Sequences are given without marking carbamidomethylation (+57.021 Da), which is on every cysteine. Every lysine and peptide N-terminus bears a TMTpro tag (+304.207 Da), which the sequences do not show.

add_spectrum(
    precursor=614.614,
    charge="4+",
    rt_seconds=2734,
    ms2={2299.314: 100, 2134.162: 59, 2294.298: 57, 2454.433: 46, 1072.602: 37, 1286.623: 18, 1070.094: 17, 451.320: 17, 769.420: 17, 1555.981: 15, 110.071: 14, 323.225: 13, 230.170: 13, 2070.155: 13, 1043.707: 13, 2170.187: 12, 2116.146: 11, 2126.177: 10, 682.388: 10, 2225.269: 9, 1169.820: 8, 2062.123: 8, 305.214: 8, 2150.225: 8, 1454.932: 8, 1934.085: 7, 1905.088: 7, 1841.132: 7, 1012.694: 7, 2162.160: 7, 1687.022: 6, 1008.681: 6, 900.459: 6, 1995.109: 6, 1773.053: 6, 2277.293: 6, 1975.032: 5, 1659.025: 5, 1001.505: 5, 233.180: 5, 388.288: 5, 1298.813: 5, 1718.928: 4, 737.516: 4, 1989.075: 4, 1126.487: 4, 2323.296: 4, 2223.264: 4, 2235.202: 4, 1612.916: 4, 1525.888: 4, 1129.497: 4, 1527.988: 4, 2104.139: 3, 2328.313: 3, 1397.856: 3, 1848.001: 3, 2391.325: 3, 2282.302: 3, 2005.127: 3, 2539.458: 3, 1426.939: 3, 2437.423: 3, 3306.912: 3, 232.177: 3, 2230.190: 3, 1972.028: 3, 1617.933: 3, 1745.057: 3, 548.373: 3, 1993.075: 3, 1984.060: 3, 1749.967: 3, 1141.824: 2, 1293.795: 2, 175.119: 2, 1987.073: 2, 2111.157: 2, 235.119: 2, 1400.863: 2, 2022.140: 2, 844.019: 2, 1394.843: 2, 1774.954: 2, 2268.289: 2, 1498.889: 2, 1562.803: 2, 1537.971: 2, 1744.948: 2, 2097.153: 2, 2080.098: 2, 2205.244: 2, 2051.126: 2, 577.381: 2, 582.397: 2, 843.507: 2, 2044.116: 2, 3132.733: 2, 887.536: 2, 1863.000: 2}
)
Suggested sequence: KKPGMTMSCAK (prob. 0.99)
PTMs: only the fixed ones | Theoretical neutral mass: 2454.4267 Da | Bond coverage: 8 of 10 | Source protein: Tyrosine-protein phosphatase non-receptor type (Ptpn4, G3V6B9) | Residues: 672-682 | Order not fixed by the main ion series: P3-M5
Ions assigned:
305.214 intact tag
451.320 y1
682.388 y3
737.516 b1
769.420 y4
844.019 b7 2+
887.536 b8 2+
900.459 y5
1001.505 y6
1141.824 a2
1169.820 b2
1286.623 y9
1426.939 a5
1454.932 b5
1527.988 a6
1537.971 b6-H2O
1555.981 b6
1659.025 a7
1687.022 b7
1718.928 y10
1934.085 b9
2005.127 b10

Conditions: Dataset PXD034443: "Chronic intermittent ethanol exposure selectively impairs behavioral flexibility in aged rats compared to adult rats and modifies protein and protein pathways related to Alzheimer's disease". The origin of the sample is Rattus norvegicus. Sample details: material: hippocampus; time: young adult (8 weeks old at start); tmt mix: ethanol gavage and water gavage rats; fraction: 2. Enzyme: trypsin. Instrument for these spectra: Q Exactive HF.